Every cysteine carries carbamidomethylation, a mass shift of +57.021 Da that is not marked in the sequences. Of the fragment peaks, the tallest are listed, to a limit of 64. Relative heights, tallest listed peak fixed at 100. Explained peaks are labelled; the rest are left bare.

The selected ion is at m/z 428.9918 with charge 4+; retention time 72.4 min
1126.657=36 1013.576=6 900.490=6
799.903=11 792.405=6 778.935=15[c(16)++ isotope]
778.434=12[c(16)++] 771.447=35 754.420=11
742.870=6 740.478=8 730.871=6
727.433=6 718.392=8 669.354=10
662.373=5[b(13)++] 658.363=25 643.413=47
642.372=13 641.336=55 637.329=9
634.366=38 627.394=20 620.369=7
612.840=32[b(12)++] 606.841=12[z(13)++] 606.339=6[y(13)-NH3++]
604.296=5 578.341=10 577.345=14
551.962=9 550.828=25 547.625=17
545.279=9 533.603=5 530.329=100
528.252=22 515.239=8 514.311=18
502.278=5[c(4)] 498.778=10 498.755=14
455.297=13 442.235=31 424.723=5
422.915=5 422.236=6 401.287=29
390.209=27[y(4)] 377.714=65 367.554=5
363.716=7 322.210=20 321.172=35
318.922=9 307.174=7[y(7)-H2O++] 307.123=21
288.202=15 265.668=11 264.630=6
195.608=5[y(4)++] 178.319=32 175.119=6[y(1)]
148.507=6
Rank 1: HLYALADKLGAAVGASR (low); AMGGIQVIADGGLELLR (very low)
Observed mass: 1711.938 Da

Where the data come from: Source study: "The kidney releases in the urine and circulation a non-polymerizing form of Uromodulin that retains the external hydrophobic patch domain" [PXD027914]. Recorded for this sample: organism: Homo sapiens; method: Orbitrap Fusion Lumos, trypsin digest, EThcD. Protein digestion was performed with trypsin. Fragmented by EThcD.